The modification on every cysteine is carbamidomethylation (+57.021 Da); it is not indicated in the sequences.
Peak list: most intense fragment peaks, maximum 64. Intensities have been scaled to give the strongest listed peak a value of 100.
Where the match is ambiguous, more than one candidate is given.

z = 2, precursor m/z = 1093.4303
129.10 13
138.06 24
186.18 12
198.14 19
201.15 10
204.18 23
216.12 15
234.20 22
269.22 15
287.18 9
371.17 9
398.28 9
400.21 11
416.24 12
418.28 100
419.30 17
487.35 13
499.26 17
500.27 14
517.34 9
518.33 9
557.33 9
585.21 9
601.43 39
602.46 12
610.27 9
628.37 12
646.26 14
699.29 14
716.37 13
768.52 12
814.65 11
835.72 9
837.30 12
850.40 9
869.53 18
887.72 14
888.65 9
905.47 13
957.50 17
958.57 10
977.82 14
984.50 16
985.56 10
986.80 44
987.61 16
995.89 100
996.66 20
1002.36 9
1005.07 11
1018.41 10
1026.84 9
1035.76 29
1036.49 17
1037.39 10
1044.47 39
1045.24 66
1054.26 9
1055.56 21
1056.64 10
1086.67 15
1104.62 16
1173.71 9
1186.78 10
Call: AGSAETESATKAS[Phospho]TDNS[Phospho]PSSK [about even, 60%]; else AGSAETESATKAST[Phospho]DNS[Phospho]PSSK [less likely, 35%]
The peaks do not settle the modification site.
Protein match: Neuromodulin (GAP43, P17677) | Position in protein: 135-155 | Taxon: Homo sapiens | Measured neutral mass: 2184.846 Da
Interpreted peaks (first sequence):
129.10: b2
198.14: b3-18
216.12: b3
234.20: y2
269.22: b4-18
287.18: b4
398.28: b5-18
400.21: y4-18
416.24: b5
418.28: y4
419.30: y4 M+1
487.35: y5-98
499.26: b6-18
517.34: b6
585.21: y5
601.43: y6-98
602.46: y6-98 M+1
628.37: b7-18
646.26: b7
699.29: y6
716.37: y7-98
905.47: b10
984.50: y9-98
985.56: y9-98 M+1
1044.47: precursor-98^2
1104.62: b12

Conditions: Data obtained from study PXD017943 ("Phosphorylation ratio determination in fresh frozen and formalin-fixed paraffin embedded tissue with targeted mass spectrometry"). Sample organism: Homo sapiens. Sample conditions: material: fresh frozen brain tissue; clinical group: normal brain. These spectra were measured on Orbitrap Fusion Lumos. The fragment scans are low resolution (about ±0.5 m/z).